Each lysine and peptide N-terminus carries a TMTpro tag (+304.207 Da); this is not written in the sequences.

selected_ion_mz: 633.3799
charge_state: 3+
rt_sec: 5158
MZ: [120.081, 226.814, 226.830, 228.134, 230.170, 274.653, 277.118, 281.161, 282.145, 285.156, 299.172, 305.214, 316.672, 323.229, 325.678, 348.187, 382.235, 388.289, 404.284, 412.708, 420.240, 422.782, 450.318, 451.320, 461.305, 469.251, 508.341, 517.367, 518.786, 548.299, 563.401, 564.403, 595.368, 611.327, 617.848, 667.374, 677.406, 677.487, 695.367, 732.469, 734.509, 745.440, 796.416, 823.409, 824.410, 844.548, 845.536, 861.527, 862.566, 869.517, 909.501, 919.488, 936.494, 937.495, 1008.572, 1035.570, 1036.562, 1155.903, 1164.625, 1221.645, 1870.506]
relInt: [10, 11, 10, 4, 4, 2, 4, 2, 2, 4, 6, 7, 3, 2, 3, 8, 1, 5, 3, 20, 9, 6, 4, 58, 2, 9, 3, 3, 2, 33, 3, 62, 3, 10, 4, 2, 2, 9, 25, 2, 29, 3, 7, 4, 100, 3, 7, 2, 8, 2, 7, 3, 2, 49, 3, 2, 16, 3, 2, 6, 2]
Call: DQFELVQGILK [99%]
Modified residues: only the fixed ones
Calculated mass: 1897.1170 Da
Share of listed intensity explained: 76%
Cleavages seen: 10 of 10
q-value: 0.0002
Source protein: DUF4423 domain-containing protein (Bd3720, Q6MH41)
Residues: 235-245
Species: Bdellovibrio bacteriovorus
Precursor neutral mass: 1897.118 Da
Order not fixed by the main ion series: none
Annotated peaks:
immonium F	120.081
int VQ	228.134
int FE	277.118
int VQG	285.156
int QGI	299.172
intact tag	305.214
b_1	420.240
y_1	451.320
b_2	548.299
y_2	564.403
a_3	667.374
y_3	677.487
b_3	695.367
y_4	734.509
a_4	796.416
b_4	824.410
y_5-NH3	845.536
y_5	862.566
a_5	909.501
b_5-H2O	919.488
b_5	937.495
a_6	1008.572
b_6	1036.562
b_7	1164.625
b_8	1221.645

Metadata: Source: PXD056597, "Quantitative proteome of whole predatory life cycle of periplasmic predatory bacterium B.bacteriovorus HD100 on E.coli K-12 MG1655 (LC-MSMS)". The sample was taken from Bdellovibrio bacteriovorus HD100. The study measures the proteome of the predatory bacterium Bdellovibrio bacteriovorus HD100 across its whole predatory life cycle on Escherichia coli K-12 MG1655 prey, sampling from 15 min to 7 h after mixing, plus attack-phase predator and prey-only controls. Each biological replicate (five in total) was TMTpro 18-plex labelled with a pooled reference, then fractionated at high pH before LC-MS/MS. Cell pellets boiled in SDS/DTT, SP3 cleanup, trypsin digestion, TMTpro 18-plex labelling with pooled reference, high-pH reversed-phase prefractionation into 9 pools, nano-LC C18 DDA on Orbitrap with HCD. Recorded for this sample: strain: HD100 and K-12 MG1655; material: cell pellet; genotype: wild type; medium: Ca/HEPES buffer. Enzyme used for proteolysis: trypsin. MS used: Orbitrap Fusion Lumos.